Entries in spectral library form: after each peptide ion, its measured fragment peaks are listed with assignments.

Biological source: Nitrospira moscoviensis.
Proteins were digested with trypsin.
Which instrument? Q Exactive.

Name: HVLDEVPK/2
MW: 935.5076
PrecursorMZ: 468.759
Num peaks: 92
69.532 2
70.066 58 Imm-P
72.081 37 Imm-V
72.150 13
73.473 2
84.045 7 Imm-E-H2O
84.081 80 Imm-K-NH3
84.086 4
85.040 2
85.815 2
86.097 72 Imm-L/I
92.917 3
96.945 2
98.060 4
101.071 3
101.107 8 Imm-K
102.055 7 Imm-E
104.053 5
107.049 6
110.071 79 Imm-H
112.075 4
112.087 3
116.071 3
120.080 5
123.080 4
127.086 7
129.102 42 y(1)-H2O
130.086 12 y(1)-NH3
135.793 2
136.075 15
138.066 8
141.102 6
141.114 3
142.110 3
143.118 2
147.042 10
147.112 33 y(1)
156.125 2
157.132 14
159.113 2
164.117 4
175.089 2
175.118 7
185.091 7
185.128 6
186.123 2
187.143 3
192.112 3
197.126 2 int VP
201.085 2
201.121 5 int LD-CO
209.064 3
209.139 58 a(2)
220.925 2
226.154 20 y(2)-H2O
228.135 2
229.118 5 int LD
237.133 51 b(2)
240.096 3
244.164 100 y(2)
247.142 3
249.157 4
272.171 3
291.180 3
293.149 4
310.175 2
320.829 3
332.207 8 b(3)-H2O
340.094 3
343.231 5 y(3)
344.144 5 int DEV
350.213 5 b(3)
358.157 11 int LDE
368.088 9
375.096 4
411.223 3
418.246 2
429.229 2
444.290 3
457.225 8 int VLDE
465.243 9 b(4)
481.200 3
496.125 3
497.128 7
528.299 3
555.315 3
566.288 8 a(5)
594.284 24 b(5)
665.356 6 a(6)
693.348 8 b(6)
700.380 6 y(6)
895.480 3
Estimated confidence: 99%

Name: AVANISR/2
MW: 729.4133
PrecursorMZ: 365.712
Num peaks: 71
55.055 2
60.045 7 Imm-S
60.056 1
70.065 7
72.081 82 Imm-V
72.523 1
72.527 1
72.630 1
84.081 5
86.097 27 Imm-L/I
100.075 1
105.066 7
110.071 7
112.086 2 Imm-R-NH3
116.070 1
120.080 1
129.102 12
130.086 2
141.065 1
143.117 100 a(2)
147.112 3
157.096 2
157.108 1 y(1)-H2O
158.092 5 y(1)-NH3
159.076 1
169.060 1
171.112 33 b(2)
175.118 16 y(1)
181.059 1
183.112 1 int IS-H2O
185.164 14
186.086 13 int AN
200.138 3 int NI-CO
201.122 2 int IS
211.106 1
213.158 3
216.096 3
223.154 3
228.133 2 int NI
242.147 1 b(3)
245.123 7 y(2)-NH3
250.163 3
251.149 3
254.148 1
260.193 1
262.150 7 y(2)
271.175 1
272.132 1
289.160 4
299.170 3 int ANI
302.160 3
328.195 1
345.221 2
347.180 19
358.205 3 y(3)-NH3
375.233 6 y(3)
418.202 3
444.287 2
472.248 3 y(4)-NH3
489.275 13 y(4)
501.298 2
515.328 6
517.270 8
542.301 2 y(5)-H2O
543.284 2 y(5)-NH3
560.312 48 y(5)
562.312 1
571.276 1
576.327 1
626.356 1
659.380 1 y(6)
Estimated confidence: 99%

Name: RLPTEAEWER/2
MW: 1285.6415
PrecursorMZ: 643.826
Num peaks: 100
101.071 4
102.055 10 Imm-E
104.053 2
110.071 5
112.087 20 Imm-R-NH3
115.086 9
116.071 6
120.081 4
129.102 21
129.111 3 a(1)
130.065 11
130.086 3
130.097 3
136.076 6
140.082 6
141.066 4
143.118 3
147.112 5
157.096 4
157.108 31 y(1)-H2O
158.092 12 y(1)-NH3
159.091 32 Imm-W
169.060 3
171.113 4 int PT-CO
172.070 2
175.118 100 y(1)
178.052 11
183.149 9 int LP-CO
186.087 24
186.123 2
187.087 2
199.108 2 int PT
204.134 3
209.039 2
210.025 2
211.144 4 int LP
214.117 2
225.170 53
225.191 3
226.118 5
240.134 3
242.197 14 a(2)
243.109 7
244.129 4
244.167 2
253.164 13 b(2)-NH3
269.124 8
270.191 15 b(2)
287.133 9 y(2)-NH3
298.117 3 int EW-H2O
304.162 3 y(2)
316.128 4 int EW
355.206 2
356.190 5
444.271 2
456.188 5
470.342 3
473.213 6 y(3)-NH3
490.239 25 y(3)
509.234 7 y(8) 2+
528.225 4 int PTEAE
531.326 5
532.320 2
551.309 2
569.335 3 a(5)
580.310 4 b(5)-NH3
597.330 13 b(5)
612.823 2
614.308 3
621.814 10
626.363 5
634.820 9 prec-H2O 2+
635.313 50 prec-NH3 2+
640.373 3 a(6)
649.273 3
668.370 8 b(6)
669.381 3
690.316 15 y(5)
759.436 11
769.414 12 a(7)
780.384 7 b(7)-NH3
797.272 4
797.412 41 b(7)
819.362 4 y(6)
820.354 3
836.163 2
887.528 5
907.972 2
920.406 7 y(7)
952.498 2
955.494 9 a(8)
983.489 12 b(8)
1000.434 3 y(8)-NH3
1002.554 6
1003.536 5
1017.457 48 y(8)
1084.526 11
1112.519 19 b(9)
1130.539 20 y(9)
1227.580 8
Estimated confidence: 99%

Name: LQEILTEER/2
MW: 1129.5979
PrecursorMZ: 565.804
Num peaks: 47
84.045 2 Imm-E-H2O
86.096 100 Imm-L/I
101.071 2 Imm-Q
102.055 2 Imm-E
112.087 3 Imm-R-NH3
129.064 1
131.117 41
175.118 15 y(1)
178.212 1
197.127 4 int LT-H2O
208.096 5
209.065 2
214.153 2 a(2)
215.137 3 int LT
225.122 13 b(2)-NH3
231.095 1 int TE
240.096 2 int QE-H2O
241.080 2
242.123 2
242.148 34 b(2)
243.130 2
258.107 5 int QE
269.123 3
287.133 2 y(2)-NH3
304.159 17 y(2)
326.171 2
353.181 2 b(3)-H2O
354.164 4 b(3)-NH3
371.191 13 b(3)
398.161 1
433.199 5 y(3)
439.256 2
467.248 1 b(4)-NH3
484.278 1 b(4)
491.250 1
500.254 9 y(8)-H2O 2+
516.242 1 y(4)-H2O
517.224 2 y(4)-NH3
534.248 15 y(4)
548.283 1
647.333 23 y(5)
760.414 19 y(6)
871.445 5 y(7)-H2O
889.456 43 y(7)
891.448 2
1000.479 6 y(8)-NH3
1017.506 4 y(8)
Estimated confidence: 99%

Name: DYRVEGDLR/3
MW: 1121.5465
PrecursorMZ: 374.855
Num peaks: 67
84.045 28 Imm-E-H2O
84.081 13
86.097 60 Imm-L/I
87.079 4
88.039 28 a(1)
89.071 7
91.058 19
93.054 4
102.055 22 Imm-E
107.049 17
112.087 15 Imm-R-NH3
115.086 7
117.603 5
120.080 14
123.080 4
129.051 4
129.102 16
130.049 7
130.085 8
136.075 27 Imm-Y
145.441 4
147.044 5
147.112 11
158.092 8 y(1)-NH3
173.127 38
175.118 46 y(1)
185.127 4
187.144 8
193.221 4
201.123 9
209.079 5
215.137 4
221.065 7
233.092 5
240.045 5
251.101 21 a(2)
271.175 6 y(2)-NH3
274.186 6
274.643 21
286.009 11
287.006 11
288.201 100 y(2)
301.064 5
303.145 6
304.160 7
314.853 32
332.864 6
345.896 4
356.068 40
357.065 39
360.958 11
400.159 5
403.226 7 y(3)
404.236 5
413.729 5 y(7)-H2O 2+
414.722 4
435.196 16 b(3)
451.226 11
460.246 14 y(4)
535.319 8
548.279 24 int YRVE
557.263 16
589.292 6 y(5)
688.353 6 y(6)
720.325 6 b(6)
896.946 4
980.816 4
Estimated confidence: 99%